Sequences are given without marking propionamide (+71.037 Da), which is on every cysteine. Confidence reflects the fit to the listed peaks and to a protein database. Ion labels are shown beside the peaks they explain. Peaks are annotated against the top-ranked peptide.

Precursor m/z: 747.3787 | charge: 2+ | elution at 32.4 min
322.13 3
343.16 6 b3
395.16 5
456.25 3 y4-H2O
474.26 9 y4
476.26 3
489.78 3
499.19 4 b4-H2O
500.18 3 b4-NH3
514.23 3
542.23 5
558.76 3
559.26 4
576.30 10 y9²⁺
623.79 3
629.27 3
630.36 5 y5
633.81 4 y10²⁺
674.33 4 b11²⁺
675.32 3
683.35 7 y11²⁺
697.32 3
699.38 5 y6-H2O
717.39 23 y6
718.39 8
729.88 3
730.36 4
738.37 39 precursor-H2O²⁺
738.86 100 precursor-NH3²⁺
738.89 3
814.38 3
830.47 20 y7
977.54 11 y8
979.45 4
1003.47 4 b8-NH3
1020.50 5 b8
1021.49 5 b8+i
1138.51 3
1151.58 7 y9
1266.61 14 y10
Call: QVDCFLSRPTEK
Estimated confidence: 0.99
Elemental formula: C64H104N18O21S; Precursor mass error: +5.6 ppm; Cleavage: one end was not made by the enzyme; Residues the ladder does not order: P9-E11

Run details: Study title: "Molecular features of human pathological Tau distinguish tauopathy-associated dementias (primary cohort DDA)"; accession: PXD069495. The sample was sourced from Homo sapiens. Sample conditions: material: cerebral cortex; clinical group: Alzheimer disease; extract: sarkosyl-insoluble fraction. Protease used: trypsin. Run on timsTOF Pro.